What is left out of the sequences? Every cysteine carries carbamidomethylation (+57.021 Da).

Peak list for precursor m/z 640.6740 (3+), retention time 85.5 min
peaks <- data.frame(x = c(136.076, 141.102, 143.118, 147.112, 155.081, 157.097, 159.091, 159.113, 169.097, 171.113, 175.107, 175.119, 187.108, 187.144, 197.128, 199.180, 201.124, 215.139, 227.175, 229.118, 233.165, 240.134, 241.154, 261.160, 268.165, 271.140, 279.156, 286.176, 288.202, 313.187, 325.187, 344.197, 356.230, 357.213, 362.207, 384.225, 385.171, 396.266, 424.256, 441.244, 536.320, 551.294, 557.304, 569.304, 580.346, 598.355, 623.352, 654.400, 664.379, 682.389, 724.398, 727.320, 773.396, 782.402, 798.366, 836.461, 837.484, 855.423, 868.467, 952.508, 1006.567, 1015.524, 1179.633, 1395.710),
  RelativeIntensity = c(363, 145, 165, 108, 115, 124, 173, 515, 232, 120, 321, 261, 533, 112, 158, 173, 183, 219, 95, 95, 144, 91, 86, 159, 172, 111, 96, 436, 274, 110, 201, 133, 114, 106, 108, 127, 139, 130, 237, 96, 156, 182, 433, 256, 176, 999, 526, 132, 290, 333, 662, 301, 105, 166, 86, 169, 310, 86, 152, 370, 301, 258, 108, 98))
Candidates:
1) SVVAPATDGGLN(+0.98)LTSTFLR - near certain, 99%
PTMs: deamidation on N12
Formula: C84H138N22O29
Error: +0.1 ppm
Explained intensity: 40%
Protein match: Prostaglandin-H2 D-isomerase (PTGDS, P41222)
Residues: 67-85
Species: Homo sapiens
Precursor neutral mass: 1919.000 Da
Residues the ladder does not order: S1-V2, P5-A6, T7-D8, T16-F17
Assigned peaks: 159.113 a2, 169.097 b2-H2O, 175.119 y1, 187.108 b2, 240.134 int APA, 268.165 b3-H2O, 286.176 b3, 288.202 y2, 344.197 int TFL-H2O, 357.213 b4, 362.207 int TFL, 385.171 int PATD, 536.320 y4, 623.352 y5, 724.398 y6, 773.396 y15-H2O^2, 782.402 y15^2, 837.484 y7, 855.423 b10, 952.508 y8, 1179.633 y11, 1395.710 y13

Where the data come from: Species sampled: Homo sapiens. The sample: material: lung tissue; clinical group: adjacent non-malignant lung tissue; method: nanoLC-MS/MS, Q Exactive Plus, data-dependent, label-free. Digestion of the proteins employed trypsin. Fragmentation was done with HCD.